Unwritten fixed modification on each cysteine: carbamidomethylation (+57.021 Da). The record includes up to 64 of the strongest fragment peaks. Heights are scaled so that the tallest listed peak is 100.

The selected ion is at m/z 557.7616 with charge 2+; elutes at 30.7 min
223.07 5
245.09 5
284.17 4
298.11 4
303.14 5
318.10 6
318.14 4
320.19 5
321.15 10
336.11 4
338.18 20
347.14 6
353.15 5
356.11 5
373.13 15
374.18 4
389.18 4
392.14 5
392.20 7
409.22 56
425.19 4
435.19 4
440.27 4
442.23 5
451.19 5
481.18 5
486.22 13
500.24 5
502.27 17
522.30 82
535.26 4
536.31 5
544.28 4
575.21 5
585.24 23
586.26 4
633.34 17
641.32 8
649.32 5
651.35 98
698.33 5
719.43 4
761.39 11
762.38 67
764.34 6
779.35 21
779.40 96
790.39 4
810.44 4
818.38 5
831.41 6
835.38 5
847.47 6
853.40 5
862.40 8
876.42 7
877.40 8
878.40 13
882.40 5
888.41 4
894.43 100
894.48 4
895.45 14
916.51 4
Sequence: GYDQELAYR
Assignment confidence: 0.99
Other candidates: nothing close
Modified residues: none; Molecular formula: C49H71N13O17; Share of listed intensity explained: 68%; Cleavages seen: 6 of 8; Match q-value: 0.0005; Protein: Complement C3 (LOC115208541, A0A674BNZ7); Location: 1042-1050; Precursor neutral mass: 1113.509 Da; Order not shown by the fragments: G1-Y2, Y8-R9
Ions assigned: 318.10: b3-18, 321.15: y2-17, 336.11: b3, 338.18: y2, 373.13: internal DQE, 409.22: y3, 442.23: internal QELA, 486.22: internal DQEL, 522.30: y4, 575.21: b5-18, 633.34: y5-18, 651.35: y5, 761.39: y6-18, 762.38: y6-17, 779.40: y6, 876.42: y7-18, 877.40: y7-17, 894.43: y7

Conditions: Digestion was done with trypsin. These spectra were measured on timsTOF Pro.